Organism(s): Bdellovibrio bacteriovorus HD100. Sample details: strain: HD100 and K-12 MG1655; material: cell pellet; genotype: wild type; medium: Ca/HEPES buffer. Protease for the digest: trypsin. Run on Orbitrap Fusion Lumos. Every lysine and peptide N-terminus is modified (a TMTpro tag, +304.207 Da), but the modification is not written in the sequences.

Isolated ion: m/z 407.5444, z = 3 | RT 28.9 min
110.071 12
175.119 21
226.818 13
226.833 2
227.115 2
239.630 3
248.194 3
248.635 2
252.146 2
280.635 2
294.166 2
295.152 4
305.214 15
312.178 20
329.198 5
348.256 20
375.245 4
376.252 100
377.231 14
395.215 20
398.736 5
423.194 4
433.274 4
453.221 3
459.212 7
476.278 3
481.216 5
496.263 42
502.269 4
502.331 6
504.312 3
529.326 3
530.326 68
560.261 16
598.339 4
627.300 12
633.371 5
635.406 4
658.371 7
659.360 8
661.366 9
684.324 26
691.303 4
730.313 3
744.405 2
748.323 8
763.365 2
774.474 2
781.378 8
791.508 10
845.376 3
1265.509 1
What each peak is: {"y1": 175.119, "y2": 312.178, "y3": 459.212, "y4": 560.261, "y4²⁺": 280.635, "y5": 691.303, "y6": 748.323, "y7": 845.376, "y7²⁺": 423.194, "b1": 376.252, "b3": 530.326, "b4": 661.366, "y2-H2O": 294.166, "y2-NH3": 295.152, "y3-CH4SO": 395.215, "y4-CH4SO": 496.263, "y4-CH4SO²⁺": 248.635, "y5-CH4SO": 627.300, "y6-CH4SO": 684.324, "y6-H2O": 730.313, "y7-CH4SO": 781.378, "b5-H2O": 744.405, "a1": 348.256, "a3": 502.331, "a4": 633.371, "immonium H": 110.071, "cleaved tag": 305.214}
Potential peptides:
1. APGMTM(ox)HR, 99%
Elemental formula: C44[13C]7H86N14[15N]2O14S2
Error: -1.0 ppm
Intensity explained: 79%
Protein: Cytochrome c oxidase subunit 1 (ctaD, Q6MR14)
Location: 190-197
Species: Bdellovibrio bacteriovorus
Measured neutral mass: 1219.611 Da
Residues the ladder does not order: none